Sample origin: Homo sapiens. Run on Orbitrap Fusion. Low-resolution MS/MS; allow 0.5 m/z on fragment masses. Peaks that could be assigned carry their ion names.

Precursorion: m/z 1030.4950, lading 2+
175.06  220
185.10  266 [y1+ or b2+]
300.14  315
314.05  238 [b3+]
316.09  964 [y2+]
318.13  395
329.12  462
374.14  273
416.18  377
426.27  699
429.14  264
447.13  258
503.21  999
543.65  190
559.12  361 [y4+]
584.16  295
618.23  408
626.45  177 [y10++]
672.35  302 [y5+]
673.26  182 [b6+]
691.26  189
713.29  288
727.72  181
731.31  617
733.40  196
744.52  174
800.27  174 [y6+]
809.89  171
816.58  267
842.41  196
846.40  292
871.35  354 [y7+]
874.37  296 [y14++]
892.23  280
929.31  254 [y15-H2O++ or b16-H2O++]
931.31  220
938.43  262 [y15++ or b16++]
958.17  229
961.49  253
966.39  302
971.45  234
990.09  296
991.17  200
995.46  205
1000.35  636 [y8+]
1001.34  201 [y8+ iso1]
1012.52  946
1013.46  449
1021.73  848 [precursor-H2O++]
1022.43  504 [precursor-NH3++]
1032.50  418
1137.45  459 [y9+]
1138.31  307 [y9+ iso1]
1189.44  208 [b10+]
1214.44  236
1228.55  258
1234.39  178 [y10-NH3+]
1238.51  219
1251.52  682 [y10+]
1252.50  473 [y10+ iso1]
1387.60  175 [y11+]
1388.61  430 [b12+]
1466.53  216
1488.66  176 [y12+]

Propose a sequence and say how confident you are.
#1 ALEEETK(+8.01)NHEAQIQDMR(+10.01) | 0.99

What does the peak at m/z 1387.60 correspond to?
The peak at m/z 1387.60 belongs to y11+, i.e. the last 11 residues (KNHEAQIQDMR), charge 1+.